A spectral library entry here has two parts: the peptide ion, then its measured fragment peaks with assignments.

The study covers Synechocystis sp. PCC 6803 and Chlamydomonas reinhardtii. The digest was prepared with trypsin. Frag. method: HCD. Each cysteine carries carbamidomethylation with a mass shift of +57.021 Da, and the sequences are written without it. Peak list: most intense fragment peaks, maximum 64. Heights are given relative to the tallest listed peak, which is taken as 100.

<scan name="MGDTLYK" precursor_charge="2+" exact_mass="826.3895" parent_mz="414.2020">
<peak_list>
  <peak MZ="129.102" relInt="34" label="y1-H2O"/>
  <peak MZ="130.086" relInt="17" label="y1-NH3"/>
  <peak MZ="135.423" relInt="15"/>
  <peak MZ="144.305" relInt="13"/>
  <peak MZ="147.113" relInt="25" label="y1"/>
  <peak MZ="171.913" relInt="12"/>
  <peak MZ="226.264" relInt="25"/>
  <peak MZ="226.280" relInt="100"/>
  <peak MZ="259.270" relInt="13"/>
  <peak MZ="274.104" relInt="22" label="internal GDT"/>
  <peak MZ="310.176" relInt="37" label="y2"/>
  <peak MZ="369.177" relInt="14"/>
  <peak MZ="392.359" relInt="12"/>
  <peak MZ="463.617" relInt="13"/>
  <peak MZ="483.970" relInt="13"/>
  <peak MZ="491.291" relInt="13"/>
  <peak MZ="524.306" relInt="28" label="y4"/>
  <peak MZ="696.355" relInt="76" label="y6"/>
</peak_list>
</scan>
Estimated confidence: very strong, 98%

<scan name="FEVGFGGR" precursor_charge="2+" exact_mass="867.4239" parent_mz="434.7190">
<peak_list>
  <peak MZ="120.080" relInt="100" label="immonium F"/>
  <peak MZ="120.086" relInt="6"/>
  <peak MZ="127.086" relInt="13"/>
  <peak MZ="131.859" relInt="4"/>
  <peak MZ="132.081" relInt="4"/>
  <peak MZ="152.836" relInt="4"/>
  <peak MZ="159.092" relInt="4"/>
  <peak MZ="170.544" relInt="4"/>
  <peak MZ="175.118" relInt="5" label="y1"/>
  <peak MZ="186.091" relInt="7"/>
  <peak MZ="195.087" relInt="5"/>
  <peak MZ="226.265" relInt="9"/>
  <peak MZ="226.280" relInt="36"/>
  <peak MZ="249.123" relInt="50" label="a2"/>
  <peak MZ="258.160" relInt="8"/>
  <peak MZ="272.135" relInt="5" label="y3-NH3"/>
  <peak MZ="277.118" relInt="31" label="b2"/>
  <peak MZ="289.162" relInt="9" label="y3"/>
  <peak MZ="385.263" relInt="5"/>
  <peak MZ="400.926" relInt="4"/>
  <peak MZ="413.211" relInt="5"/>
  <peak MZ="493.250" relInt="49" label="y5"/>
  <peak MZ="565.309" relInt="4"/>
  <peak MZ="583.317" relInt="8"/>
  <peak MZ="592.318" relInt="77" label="y6"/>
  <peak MZ="703.350" relInt="5" label="y7-H2O"/>
  <peak MZ="721.360" relInt="15" label="y7"/>
</peak_list>
</scan>
Estimated confidence: very strong, 99%

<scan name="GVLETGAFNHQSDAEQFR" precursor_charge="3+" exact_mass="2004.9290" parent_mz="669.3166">
<peak_list>
  <peak MZ="120.484" relInt="5"/>
  <peak MZ="128.326" relInt="6"/>
  <peak MZ="129.102" relInt="13" label="a2"/>
  <peak MZ="143.585" relInt="6"/>
  <peak MZ="191.454" relInt="5"/>
  <peak MZ="192.553" relInt="6"/>
  <peak MZ="207.994" relInt="7"/>
  <peak MZ="226.275" relInt="100"/>
  <peak MZ="243.133" relInt="9"/>
  <peak MZ="270.181" relInt="8" label="b3"/>
  <peak MZ="559.254" relInt="9" label="y9(2+)"/>
  <peak MZ="650.322" relInt="10" label="y5"/>
  <peak MZ="689.807" relInt="7" label="y11(2+)"/>
  <peak MZ="746.341" relInt="7"/>
  <peak MZ="753.846" relInt="9" label="y13(2+)"/>
  <peak MZ="757.562" relInt="6"/>
  <peak MZ="795.853" relInt="7" label="y14-NH3(2+)"/>
  <peak MZ="804.361" relInt="22" label="y14(2+)"/>
  <peak MZ="851.376" relInt="8"/>
  <peak MZ="852.389" relInt="10" label="y7"/>
  <peak MZ="859.876" relInt="11" label="y15-H2O(2+)"/>
  <peak MZ="869.385" relInt="14"/>
  <peak MZ="925.924" relInt="11"/>
  <peak MZ="929.077" relInt="6"/>
  <peak MZ="980.445" relInt="11" label="y8"/>
  <peak MZ="1001.550" relInt="8"/>
  <peak MZ="1141.202" relInt="7"/>
  <peak MZ="1200.874" relInt="6"/>
  <peak MZ="1231.539" relInt="7" label="y10"/>
</peak_list>
</scan>
Estimated confidence: very strong, 99%

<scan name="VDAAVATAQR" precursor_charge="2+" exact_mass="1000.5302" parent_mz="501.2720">
<peak_list>
  <peak MZ="125.698" relInt="14"/>
  <peak MZ="129.102" relInt="18"/>
  <peak MZ="175.119" relInt="15" label="y1"/>
  <peak MZ="215.102" relInt="29" label="b2"/>
  <peak MZ="226.266" relInt="66"/>
  <peak MZ="226.281" relInt="100"/>
  <peak MZ="258.107" relInt="14" label="internal DAA"/>
  <peak MZ="276.499" relInt="11"/>
  <peak MZ="284.196" relInt="12"/>
  <peak MZ="286.140" relInt="17" label="b3"/>
  <peak MZ="287.857" relInt="13"/>
  <peak MZ="363.683" relInt="11"/>
  <peak MZ="368.052" relInt="11"/>
  <peak MZ="441.136" relInt="13"/>
  <peak MZ="442.962" relInt="13"/>
  <peak MZ="546.297" relInt="32" label="y5"/>
  <peak MZ="638.533" relInt="11"/>
  <peak MZ="645.366" relInt="31" label="y6"/>
  <peak MZ="716.408" relInt="13" label="y7"/>
  <peak MZ="787.440" relInt="16" label="y8"/>
  <peak MZ="802.423" relInt="12"/>
  <peak MZ="840.739" relInt="12"/>
  <peak MZ="902.467" relInt="15" label="y9"/>
</peak_list>
</scan>
Estimated confidence: very strong, 99%